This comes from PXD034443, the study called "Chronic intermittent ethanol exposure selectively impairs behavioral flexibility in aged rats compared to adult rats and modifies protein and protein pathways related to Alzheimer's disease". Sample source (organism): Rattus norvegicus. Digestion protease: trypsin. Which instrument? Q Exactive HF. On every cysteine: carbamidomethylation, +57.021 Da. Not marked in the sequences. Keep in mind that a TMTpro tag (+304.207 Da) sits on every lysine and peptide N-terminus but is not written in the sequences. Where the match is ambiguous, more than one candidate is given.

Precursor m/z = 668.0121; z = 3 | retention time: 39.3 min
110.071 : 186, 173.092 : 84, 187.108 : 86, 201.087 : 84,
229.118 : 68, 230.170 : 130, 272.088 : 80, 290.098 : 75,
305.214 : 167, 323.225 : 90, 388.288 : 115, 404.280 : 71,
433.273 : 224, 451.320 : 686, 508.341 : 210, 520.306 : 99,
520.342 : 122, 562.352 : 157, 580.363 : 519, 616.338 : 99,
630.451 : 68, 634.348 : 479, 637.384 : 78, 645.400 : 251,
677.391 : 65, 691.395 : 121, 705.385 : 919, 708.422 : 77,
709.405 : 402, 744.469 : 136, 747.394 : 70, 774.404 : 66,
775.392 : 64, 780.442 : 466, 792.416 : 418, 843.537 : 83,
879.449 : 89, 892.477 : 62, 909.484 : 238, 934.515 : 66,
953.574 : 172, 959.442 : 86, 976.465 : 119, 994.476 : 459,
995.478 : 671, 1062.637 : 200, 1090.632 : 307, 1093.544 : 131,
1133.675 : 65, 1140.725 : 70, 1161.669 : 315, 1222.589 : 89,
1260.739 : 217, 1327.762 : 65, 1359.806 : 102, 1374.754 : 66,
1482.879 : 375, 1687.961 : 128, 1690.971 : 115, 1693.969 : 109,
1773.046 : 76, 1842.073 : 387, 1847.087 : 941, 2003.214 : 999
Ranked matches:
1) QSNASSDVEAEEK 99%
PTMs: only the fixed ones
Elemental formula: C70[13C]14H138N18[15N]4O33
Calculated mass: 2001.0148 Da
Precursor mass error: -0.2 ppm
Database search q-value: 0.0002
Organism: Rattus norvegicus
Measured neutral mass: 2001.014 Da
Peak labels: 705.385 -> b4, 451.320 -> y1, 580.363 -> y2, 634.348 -> b3, 780.442 -> y4, 994.476 -> b7, 792.416 -> b5, 709.405 -> y3, 909.484 -> y5, 433.273 -> b1, 305.214 -> intact tag, 562.352 -> y2-H2O, 1093.544 -> b8, 691.395 -> y3-H2O, 976.465 -> b7-H2O, 616.338 -> b3-H2O, 520.306 -> b2, 1222.589 -> b9, 879.449 -> b6, 173.092 -> int. EA-CO, 201.087 -> int. EA, 272.088 -> int. SSD-H2O, 290.098 -> int. SSD, 229.118 -> int. VE, 774.404 -> b5-H2O, 677.391 -> a4, 775.392 -> b5-NH3